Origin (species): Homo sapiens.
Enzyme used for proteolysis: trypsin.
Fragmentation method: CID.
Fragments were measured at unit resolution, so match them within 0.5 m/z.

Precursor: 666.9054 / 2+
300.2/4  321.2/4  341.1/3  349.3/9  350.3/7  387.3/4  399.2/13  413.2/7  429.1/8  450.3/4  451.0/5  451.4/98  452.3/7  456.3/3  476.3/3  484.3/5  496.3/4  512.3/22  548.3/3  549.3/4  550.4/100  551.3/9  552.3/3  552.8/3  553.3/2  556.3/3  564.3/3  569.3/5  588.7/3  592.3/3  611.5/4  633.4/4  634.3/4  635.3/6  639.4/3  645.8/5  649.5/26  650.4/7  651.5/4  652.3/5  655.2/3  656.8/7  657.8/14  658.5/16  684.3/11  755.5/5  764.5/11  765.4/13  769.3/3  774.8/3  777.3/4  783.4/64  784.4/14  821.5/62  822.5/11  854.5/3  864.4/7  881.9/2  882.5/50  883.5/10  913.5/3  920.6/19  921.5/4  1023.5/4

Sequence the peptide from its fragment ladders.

Precursor m/z 666.9054 at 2+ works out to 1331.796 Da neutral mass.

From the C-terminus, the y series, with water plus one proton (19.018) as its origin:
y1 451.4: +432.4 = K(+304.21)
y2 550.4: +99.0 = V
y3 649.5: +99.1 = V
y4 764.5: +115.0 = D
y5 821.5: +57.0 = G
y6 920.6: +99.1 = V
Step from the final y ion to the whole peptide (MH+): 412.2 = an unassigned stretch

b series, read from the N-terminus, starting from a proton (1.007):
b? 413.2: +412.2 = an unassigned stretch
b? 512.3: +99.1 = V
b? 569.3: +57.0 = G
b? 684.3: +115.0 = D
b? 783.4: +99.1 = V
b? 882.5: +99.1 = V
MH+ - H2O - last b ion: 432.3 = K(+304.21)

Combined: (412.2 Da)VGDVVK[TMTpro]. These steps give only the mass of each gap.

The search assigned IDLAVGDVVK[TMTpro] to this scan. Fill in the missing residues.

- IDLA: calculated 412.232, observed 412.2
Its calculated mass is 1331.799 Da, and the precursor gives 1331.796.

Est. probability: 99%
Annotation:
b4+ 413.2
y1+ 451.4
y1+ isotope 452.3
b5+ 512.3
y2+ 550.4
b6+ 569.3
y3+ 649.5
y3+ isotope 650.4
precursor-H2O++ 657.8
b7+ 684.3
a8+ 755.5
y4+ 764.5
b8-H2O+ 765.4
b8+ 783.4
b8+ isotope 784.4
y5+ 821.5
y5+ isotope 822.5
a9+ 854.5
b9-H2O+ 864.4
b9+ 882.5
b9+ isotope 883.5
y6+ 920.6
y6+ isotope 921.5